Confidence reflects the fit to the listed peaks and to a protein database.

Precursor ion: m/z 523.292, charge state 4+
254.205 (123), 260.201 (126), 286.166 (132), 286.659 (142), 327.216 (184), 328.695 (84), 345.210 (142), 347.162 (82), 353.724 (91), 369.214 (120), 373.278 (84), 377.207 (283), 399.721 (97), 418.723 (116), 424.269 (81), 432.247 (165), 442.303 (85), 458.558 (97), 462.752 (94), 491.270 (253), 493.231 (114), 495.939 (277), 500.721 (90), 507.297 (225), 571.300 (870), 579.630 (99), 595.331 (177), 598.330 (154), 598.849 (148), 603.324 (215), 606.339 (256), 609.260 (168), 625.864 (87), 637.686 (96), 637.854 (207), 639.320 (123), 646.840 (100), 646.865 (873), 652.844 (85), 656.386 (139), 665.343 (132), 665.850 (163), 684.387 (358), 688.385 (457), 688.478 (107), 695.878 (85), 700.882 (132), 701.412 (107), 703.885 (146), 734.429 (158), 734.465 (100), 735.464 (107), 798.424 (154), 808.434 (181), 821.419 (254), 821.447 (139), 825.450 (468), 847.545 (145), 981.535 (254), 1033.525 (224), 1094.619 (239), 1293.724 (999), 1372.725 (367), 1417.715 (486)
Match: VRAPM[+15.9949]LNPTLGVHEADLLK
Reliability: confident, 99%
Modifications: oxidation on M5; Formula: C92H156N26O27S; Calculated monoisotopic mass: 2089.1354 Da; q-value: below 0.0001; Species: Bos taurus; Neutral mass: 2089.139 Da
Explained peaks:
646.87  y12++
571.30  b5
825.45  y7
688.39  y6
684.39  b6
981.54  y9
491.27  y9++
1094.62  y10
507.30  y14+++
637.85  y12-H2O++
327.22  b3
808.43  y7-NH3
734.43  b7-CH4SO
598.33  y11++
798.42  b7
703.89  y13++
656.39  a6
260.20  y2
369.21  PTLG internal
399.72  b7++
462.75  y8++
373.28  y3
424.27  b4

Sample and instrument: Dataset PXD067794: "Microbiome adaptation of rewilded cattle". Organism: Bos taurus. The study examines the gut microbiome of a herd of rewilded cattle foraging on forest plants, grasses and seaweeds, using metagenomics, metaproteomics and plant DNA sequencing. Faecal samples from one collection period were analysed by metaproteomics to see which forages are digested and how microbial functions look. Sample conditions: material: feces; setting: rewilded free-ranging herd, forest and coastal foraging; extract: microbial cell protein, in-gel tryptic digest. Enzyme: trypsin. Acquisition was done on timsTOF Pro.